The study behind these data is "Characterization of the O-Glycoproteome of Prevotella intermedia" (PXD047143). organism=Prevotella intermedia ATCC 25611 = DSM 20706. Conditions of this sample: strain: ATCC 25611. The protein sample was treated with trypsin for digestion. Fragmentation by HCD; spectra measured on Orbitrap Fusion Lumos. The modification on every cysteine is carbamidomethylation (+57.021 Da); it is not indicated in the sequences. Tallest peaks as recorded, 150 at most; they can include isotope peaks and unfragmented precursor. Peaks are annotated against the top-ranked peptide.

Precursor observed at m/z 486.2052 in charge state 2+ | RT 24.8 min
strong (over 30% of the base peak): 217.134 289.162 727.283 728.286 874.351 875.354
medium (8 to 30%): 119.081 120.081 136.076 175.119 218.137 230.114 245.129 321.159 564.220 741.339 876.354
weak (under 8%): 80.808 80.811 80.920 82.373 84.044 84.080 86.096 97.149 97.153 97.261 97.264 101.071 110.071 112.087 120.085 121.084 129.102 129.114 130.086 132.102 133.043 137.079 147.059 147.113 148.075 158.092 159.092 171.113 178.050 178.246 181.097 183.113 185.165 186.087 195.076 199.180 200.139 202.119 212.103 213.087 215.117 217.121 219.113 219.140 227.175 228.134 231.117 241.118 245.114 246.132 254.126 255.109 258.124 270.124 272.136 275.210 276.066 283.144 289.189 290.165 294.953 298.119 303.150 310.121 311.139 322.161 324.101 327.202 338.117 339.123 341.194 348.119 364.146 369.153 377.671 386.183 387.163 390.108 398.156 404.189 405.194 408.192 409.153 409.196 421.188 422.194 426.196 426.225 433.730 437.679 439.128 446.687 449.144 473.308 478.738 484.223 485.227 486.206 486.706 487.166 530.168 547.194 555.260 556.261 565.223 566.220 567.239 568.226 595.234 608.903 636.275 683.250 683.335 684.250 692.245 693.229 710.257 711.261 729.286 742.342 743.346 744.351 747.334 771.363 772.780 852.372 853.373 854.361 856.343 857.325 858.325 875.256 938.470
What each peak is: y5 = 727.283, y6 = 874.351, a2 = 217.134, y2 = 289.162, y6 iso1 = 875.354, y5 iso1 = 728.286, b2 = 245.129, y4 = 564.220, imm. Y = 136.076, imm. F = 120.081, a2 iso1 = 218.137, y6 iso2 = 876.354, y1 = 175.119, y2-17 = 272.136, y5 iso2 = 729.286, y5-17 = 710.257, y3 = 404.189, y4 iso1 = 565.223, parent^2 = 486.206, y2 iso1 = 290.165, b3 = 408.192, int. FY-28 = 283.144, b2 iso1 = 246.132, y4-17 = 547.194, y6-17 = 857.325, parent^2 iso1 = 486.706, int. YC = 324.101, y1-17 = 158.092, imm. C(cam) = 133.043, y3-17 = 387.163, int. YCD = 439.128, b5 = 683.250, y5-17 iso1 = 711.261, int. FY = 311.139, imm. R-17 = 112.087, int. CDN = 390.108, y3 iso1 = 405.194, b5 iso1 = 684.250, y6-17 iso1 = 858.325, imm. Y iso1 = 137.079, y5^2 = 364.146, y6-18 = 856.343, int. CD = 276.066, imm. F iso1 = 121.084, y6^2 = 437.679, b3 iso1 = 409.196, imm. R = 129.114, a2 iso2 = 219.140, b4 = 568.226
Leading candidate: PFYCDNR
Certainty: secure, 99%
Molecular formula: C42H58N12O13S; Calculated mass: 970.3967 Da; Error: -0.9 ppm; Bonds covered: 6 of 6; Species: Prevotella intermedia; Residues the ladder does not order: none